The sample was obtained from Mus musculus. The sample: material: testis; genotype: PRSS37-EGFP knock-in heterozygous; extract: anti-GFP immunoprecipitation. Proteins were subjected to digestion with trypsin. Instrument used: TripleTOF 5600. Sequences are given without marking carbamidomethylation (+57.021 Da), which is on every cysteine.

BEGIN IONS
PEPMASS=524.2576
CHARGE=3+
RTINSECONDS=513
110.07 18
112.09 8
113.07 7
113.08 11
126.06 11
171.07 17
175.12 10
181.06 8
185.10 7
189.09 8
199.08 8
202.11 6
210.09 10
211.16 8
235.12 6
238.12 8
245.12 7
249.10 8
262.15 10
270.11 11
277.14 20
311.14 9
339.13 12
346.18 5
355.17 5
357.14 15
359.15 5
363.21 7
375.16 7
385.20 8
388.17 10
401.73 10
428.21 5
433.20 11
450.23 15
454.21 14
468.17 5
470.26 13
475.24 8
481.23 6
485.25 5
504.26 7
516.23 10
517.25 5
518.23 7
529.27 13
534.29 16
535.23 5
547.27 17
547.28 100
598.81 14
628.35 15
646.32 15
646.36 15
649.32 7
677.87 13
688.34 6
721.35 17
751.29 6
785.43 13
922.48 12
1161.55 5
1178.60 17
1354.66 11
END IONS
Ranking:
- ESGTEQHRVPSTSR: 0.99
Mods: none | Chemical formula: C62H103N23O25 | Calculated mass: 1569.7495 Da | Precursor mass error: +0.9 ppm | Share of listed intensity explained: 54% | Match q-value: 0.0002 | Species: Mus musculus | Precursor neutral mass: 1569.751 Da | Stretches of unproven order: S11-T12
Assignments:
110.07,imm(H)
175.12,y1
189.09,a2
245.12,y2-NH3
262.15,y2
346.18,y3-NH3
357.14,b4-H2O
401.73,y7²⁺
433.20,y4-NH3
450.23,y4
454.21,b8-H2O²⁺
470.26,y8²⁺
529.27,y5-H2O
534.29,y9²⁺
547.28,y5
598.81,y10²⁺
628.35,y6-H2O
646.36,y6
649.32,y11²⁺
721.35,y13²⁺
751.29,b7-H2O
785.43,y7-NH3
922.48,y8-NH3
1178.60,y10-H2O
1354.66,y12